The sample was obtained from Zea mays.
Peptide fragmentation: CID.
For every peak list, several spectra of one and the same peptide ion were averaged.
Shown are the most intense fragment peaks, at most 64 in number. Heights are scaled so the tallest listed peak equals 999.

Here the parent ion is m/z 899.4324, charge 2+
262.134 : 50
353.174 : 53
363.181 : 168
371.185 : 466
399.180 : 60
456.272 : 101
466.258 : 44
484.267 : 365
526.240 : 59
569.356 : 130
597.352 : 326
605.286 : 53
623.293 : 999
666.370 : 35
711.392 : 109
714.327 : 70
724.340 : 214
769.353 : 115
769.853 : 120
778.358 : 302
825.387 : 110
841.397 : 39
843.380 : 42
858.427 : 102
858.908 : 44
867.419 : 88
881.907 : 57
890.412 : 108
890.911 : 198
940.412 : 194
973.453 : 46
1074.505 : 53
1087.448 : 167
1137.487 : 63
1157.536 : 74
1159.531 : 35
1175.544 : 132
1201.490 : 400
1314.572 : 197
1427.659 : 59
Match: LEQLLNM[Oxidation]DTTPYTDK (99%)
Modified residues: oxidation on M7
Elemental formula: C77H124N18O29S
Monoisotopic mass: 1796.8502 Da
Bonds covered: 12 of 14
From protein: Glutamine synthetase, chloroplastic (GLN2, P25462)
Position in protein: 55-69
Organism: Zea mays
Peak annotations:
262.134 : 50 <y2>
353.174 : 53 <b3-H2O>
363.181 : 168 <y3>
371.185 : 466 <b3>
399.180 : 60 <?>
456.272 : 101 <a4>
466.258 : 44 <b4-H2O>
484.267 : 365 <b4>
526.240 : 59 <y4>
569.356 : 130 <a5>
597.352 : 326 <b5>
605.286 : 53 <y5-H2O>
623.293 : 999 <y5>
666.370 : 35 <?>
711.392 : 109 <b6>
714.327 : 70 <y12++>
724.340 : 214 <y6>
769.353 : 115 <y13-H2O++>
769.853 : 120 <y13-NH3++>
778.358 : 302 <y13++>
825.387 : 110 <y7>
841.397 : 39 <b7-NH3>
843.380 : 42 <?>
858.427 : 102 <b7>
858.908 : 44 <?>
867.419 : 88 <parent-CH4SO++>
881.907 : 57 <?>
890.412 : 108 <parent-H2O++>
890.911 : 198 <parent-NH3++>
940.412 : 194 <y8>
973.453 : 46 <b8>
1074.505 : 53 <b9>
1087.448 : 167 <y9>
1137.487 : 63 <y10-CH4SO>
1157.536 : 74 <b10-H2O>
1159.531 : 35 <?>
1175.544 : 132 <b10>
1201.490 : 400 <y10>
1314.572 : 197 <y11>
1427.659 : 59 <y12>